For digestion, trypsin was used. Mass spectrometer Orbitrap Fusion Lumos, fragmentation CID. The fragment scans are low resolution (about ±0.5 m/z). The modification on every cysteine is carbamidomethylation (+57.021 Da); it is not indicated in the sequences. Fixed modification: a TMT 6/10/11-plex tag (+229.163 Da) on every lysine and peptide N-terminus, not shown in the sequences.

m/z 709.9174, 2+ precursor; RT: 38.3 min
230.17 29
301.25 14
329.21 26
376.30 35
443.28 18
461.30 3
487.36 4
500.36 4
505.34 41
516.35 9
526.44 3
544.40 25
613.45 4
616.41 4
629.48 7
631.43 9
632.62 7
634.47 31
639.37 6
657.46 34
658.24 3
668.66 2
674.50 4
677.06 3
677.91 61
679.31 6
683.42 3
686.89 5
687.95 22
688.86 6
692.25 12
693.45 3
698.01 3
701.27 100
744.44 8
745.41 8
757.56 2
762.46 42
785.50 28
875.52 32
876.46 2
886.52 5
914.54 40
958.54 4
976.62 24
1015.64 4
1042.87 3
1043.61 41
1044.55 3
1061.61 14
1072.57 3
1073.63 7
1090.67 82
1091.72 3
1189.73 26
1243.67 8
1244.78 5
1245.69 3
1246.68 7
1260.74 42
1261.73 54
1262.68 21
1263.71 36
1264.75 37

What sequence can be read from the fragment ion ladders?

The precursor ion at m/z 709.9174 carries charge 2+, so its neutral mass is 1417.820 Da.

y series, reading in from the C-terminus, initial value water plus a proton (19.018):
y1 376.30: +357.28 = K(+229.16)
y2 505.34: +129.04 = E
y3 634.47: +129.13 = E
y4 762.46: +127.99 = Q
y5 875.52: +113.06 = L/I
y6 976.62: +101.10 = T
y7 1090.67: +114.05 = N
Delta mass, final y ion to intact peptide (MH+): 328.16 = V with the terminal +229.16

Stepping through the b ions from the N-terminus, beginning from a proton (1.007):
b1 329.21: +328.20 = V with the terminal +229.16
b2 443.28: +114.07 = N
b3 544.40: +101.12 = T
b4 657.46: +113.06 = L/I
b5 785.50: +128.04 = Q
b6 914.54: +129.04 = E
b7 1043.61: +129.07 = E
Step from the final b ion to the whole peptide (MH+ - H2O): 357.21 = K(+229.16)

VNTLQEEK matches; calculated mass 1417.818 Da. These steps cannot tell L from I.

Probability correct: 0.99
Fragment assignments:
| m/z | ion |
|---|---|
| 301.25 | a1 |
| 329.21 | b1 |
| 376.30 | y1 |
| 443.28 | b2 |
| 487.36 | y2-H2O |
| 505.34 | y2 |
| 516.35 | a3 |
| 526.44 | b3-H2O |
| 544.40 | b3 |
| 616.41 | y3-H2O |
| 629.48 | a4 |
| 634.47 | y3 |
| 639.37 | b4-H2O |
| 657.46 | b4 |
| 701.27 | precursor-H2O++ |
| 744.44 | y4-H2O |
| 745.41 | y4-NH3 |
| 757.56 | a5 |
| 762.46 | y4 |
| 785.50 | b5 |
| 875.52 | y5 |
| 876.46 | y5 iso1 |
| 886.52 | a6 |
| 914.54 | b6 |
| 958.54 | y6-H2O |
| 976.62 | y6 |
| 1015.64 | a7 |
| 1043.61 | b7 |
| 1044.55 | b7 iso1 |
| 1072.57 | y7-H2O |
| 1073.63 | y7-NH3 |
| 1090.67 | y7 |
| 1091.72 | y7 iso1 |